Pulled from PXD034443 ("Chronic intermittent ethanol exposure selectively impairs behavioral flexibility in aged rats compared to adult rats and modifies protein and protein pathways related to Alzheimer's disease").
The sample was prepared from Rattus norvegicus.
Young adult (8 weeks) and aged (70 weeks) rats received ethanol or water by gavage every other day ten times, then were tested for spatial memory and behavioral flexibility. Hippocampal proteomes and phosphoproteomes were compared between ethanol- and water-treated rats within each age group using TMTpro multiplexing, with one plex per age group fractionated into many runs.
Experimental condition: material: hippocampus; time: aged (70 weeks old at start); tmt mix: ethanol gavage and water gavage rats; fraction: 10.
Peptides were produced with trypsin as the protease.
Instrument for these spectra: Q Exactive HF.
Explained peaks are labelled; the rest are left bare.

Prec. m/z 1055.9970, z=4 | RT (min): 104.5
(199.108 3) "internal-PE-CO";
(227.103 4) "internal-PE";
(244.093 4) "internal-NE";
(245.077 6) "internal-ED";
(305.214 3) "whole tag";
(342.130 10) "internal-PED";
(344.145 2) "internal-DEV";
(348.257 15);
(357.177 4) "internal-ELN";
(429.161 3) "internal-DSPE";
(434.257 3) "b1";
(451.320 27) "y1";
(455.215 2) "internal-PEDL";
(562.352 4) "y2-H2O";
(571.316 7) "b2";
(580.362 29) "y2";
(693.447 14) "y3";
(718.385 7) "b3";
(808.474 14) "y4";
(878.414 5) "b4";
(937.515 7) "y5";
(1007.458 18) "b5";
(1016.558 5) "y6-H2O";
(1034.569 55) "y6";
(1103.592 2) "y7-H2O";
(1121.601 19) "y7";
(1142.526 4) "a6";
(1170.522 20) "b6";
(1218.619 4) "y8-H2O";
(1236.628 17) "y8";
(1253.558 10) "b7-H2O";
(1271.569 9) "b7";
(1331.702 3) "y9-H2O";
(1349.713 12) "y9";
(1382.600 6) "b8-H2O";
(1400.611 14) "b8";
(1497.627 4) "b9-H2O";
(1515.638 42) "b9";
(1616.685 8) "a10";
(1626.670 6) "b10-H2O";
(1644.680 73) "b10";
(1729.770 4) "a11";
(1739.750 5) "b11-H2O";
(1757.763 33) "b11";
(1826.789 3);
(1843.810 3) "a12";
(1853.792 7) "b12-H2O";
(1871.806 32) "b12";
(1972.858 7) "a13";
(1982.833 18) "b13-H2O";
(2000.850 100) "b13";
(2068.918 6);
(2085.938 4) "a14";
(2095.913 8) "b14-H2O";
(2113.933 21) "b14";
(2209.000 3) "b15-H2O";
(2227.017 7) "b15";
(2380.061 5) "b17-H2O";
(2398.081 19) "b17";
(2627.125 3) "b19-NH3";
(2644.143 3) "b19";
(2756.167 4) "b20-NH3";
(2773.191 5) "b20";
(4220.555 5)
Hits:
* (+304.21)-EHFC(+57.02)EYTEDELNEILNGMDEVLDSPEDLEK(+304.21)	0.99
Chemical formula: C169[13C]14H280N38[15N]4O67S2; Calculated mass: 4219.9586 Da; Mass error: +0.1 ppm; Share of listed intensity explained: 96%; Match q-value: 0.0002